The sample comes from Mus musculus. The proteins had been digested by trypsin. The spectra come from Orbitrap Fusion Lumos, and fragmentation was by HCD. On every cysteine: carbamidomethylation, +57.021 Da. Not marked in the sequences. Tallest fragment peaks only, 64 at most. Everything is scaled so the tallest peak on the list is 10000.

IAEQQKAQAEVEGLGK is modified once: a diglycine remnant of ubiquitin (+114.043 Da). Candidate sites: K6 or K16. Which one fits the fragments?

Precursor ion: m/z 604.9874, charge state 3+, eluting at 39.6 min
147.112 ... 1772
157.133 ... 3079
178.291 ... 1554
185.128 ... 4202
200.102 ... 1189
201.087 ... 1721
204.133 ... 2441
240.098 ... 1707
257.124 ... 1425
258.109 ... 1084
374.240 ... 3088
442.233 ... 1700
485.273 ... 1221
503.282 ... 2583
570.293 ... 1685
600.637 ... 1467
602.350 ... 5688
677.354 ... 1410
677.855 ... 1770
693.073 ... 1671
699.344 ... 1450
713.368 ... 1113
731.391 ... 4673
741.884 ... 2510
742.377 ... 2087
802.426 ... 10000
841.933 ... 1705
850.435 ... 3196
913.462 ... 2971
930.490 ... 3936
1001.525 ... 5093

A fit to y6 at 602.350, y8 at 802.426 and y10 at 1001.525 is obtained with K6 and not with K16. It sits on K6: IAEQQK(+114.04)AQAEVEGLGK.

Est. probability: 0.99
Assignments: 147.112 (y1), 157.133 (a2), 185.128 (b2), 200.102 (int AQ), 201.087 (int AE), 204.133 (y2), 240.098 (int EQ-18), 257.124 (int QQ), 258.109 (int EQ), 374.240 (y4), 442.233 (b4), 485.273 (y5-18), 503.282 (y5), 570.293 (b5), 602.350 (y6), 677.354 (y12-18(2+)), 677.855 (y12-17(2+)), 731.391 (y7), 741.884 (y13-17(2+)), 802.426 (y8), 850.435 (y15(2+)), 913.462 (y9-17), 930.490 (y9), 1001.525 (y10)